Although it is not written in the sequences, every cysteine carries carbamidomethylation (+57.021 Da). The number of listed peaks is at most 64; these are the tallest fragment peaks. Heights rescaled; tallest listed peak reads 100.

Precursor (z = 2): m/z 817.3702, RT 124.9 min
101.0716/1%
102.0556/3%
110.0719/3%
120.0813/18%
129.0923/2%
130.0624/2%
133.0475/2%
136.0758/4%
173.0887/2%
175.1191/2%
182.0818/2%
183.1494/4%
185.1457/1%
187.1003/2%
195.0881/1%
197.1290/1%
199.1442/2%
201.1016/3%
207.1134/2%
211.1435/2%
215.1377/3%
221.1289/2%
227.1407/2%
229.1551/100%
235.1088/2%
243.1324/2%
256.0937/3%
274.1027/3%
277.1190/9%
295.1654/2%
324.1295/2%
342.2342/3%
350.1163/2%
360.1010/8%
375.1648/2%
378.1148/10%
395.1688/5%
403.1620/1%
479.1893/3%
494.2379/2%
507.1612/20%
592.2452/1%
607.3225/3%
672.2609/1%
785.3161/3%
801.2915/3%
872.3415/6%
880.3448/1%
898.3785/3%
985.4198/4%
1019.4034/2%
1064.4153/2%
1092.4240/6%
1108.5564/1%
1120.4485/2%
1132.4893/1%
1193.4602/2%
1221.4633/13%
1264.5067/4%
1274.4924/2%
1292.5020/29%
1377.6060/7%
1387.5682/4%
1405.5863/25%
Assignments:
229.1551  y2 +PL
342.2342  y3 +L
274.1027  b3 +GDT
1092.4240  b10
1221.4633  b11 +E
1292.5020  b12 +A
1405.5863  b13 +L
211.1435  y2-H2O
256.0937  b3-H2O
403.1620  b4-H2O
1274.4924  b12-H2O
1387.5682  b13-H2O
1264.5067  a12
195.0881  internal-GH
207.1134  internal-FS-CO
235.1088  internal-FS
324.1295  internal-GHE
395.1688  internal-GHEA
102.0556  E immonium
110.0719  H immonium
120.0813  F immonium
Best match: GDTFSCMVGHEALPL (moderate)
Observed mass: 1632.726 Da

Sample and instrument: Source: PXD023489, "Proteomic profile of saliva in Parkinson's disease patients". The sample analysed here came from Homo sapiens. Sample details: material: saliva. Digestion protease: trypsin. The experiment used Q Exactive as its mass spectrometer.